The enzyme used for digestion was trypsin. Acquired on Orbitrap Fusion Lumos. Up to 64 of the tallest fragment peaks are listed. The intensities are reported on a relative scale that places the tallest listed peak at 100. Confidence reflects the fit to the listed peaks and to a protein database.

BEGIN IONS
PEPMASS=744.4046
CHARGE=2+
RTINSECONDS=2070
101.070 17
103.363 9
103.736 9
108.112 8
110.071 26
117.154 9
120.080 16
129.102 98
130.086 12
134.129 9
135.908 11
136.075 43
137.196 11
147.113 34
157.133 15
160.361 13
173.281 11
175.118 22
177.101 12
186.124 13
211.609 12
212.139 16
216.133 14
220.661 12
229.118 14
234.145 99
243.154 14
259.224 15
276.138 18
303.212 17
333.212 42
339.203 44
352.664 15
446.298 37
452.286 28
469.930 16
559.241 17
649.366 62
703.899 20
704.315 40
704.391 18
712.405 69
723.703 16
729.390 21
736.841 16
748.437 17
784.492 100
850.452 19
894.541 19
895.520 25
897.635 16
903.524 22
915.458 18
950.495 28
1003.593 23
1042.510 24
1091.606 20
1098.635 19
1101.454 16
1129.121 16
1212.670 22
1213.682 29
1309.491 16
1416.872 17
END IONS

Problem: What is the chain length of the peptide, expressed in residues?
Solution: It has 12 residues.

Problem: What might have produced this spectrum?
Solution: KM(+15.99)NWQPIQLVSK (confidence 99%)

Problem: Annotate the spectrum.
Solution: y7 = 784.492, y2 = 234.145, y1-H2O = 129.102, precursor-CH4SO^2 = 712.405, internal QPI = 339.203, y3 = 333.212, b5 = 704.315, y4 = 446.298, y1 = 147.113, y10+i = 1213.682, internal PIQL = 452.286, y8-NH3 = 895.520, b8 = 1042.510, y10 = 1212.670, y9 = 1098.635, b7-CH4SO = 850.452, y8-H2O = 894.541, b2 = 276.138, immonium Q = 101.070, b2-CH4SO = 212.139, y2-H2O = 216.133, y1-NH3 = 130.086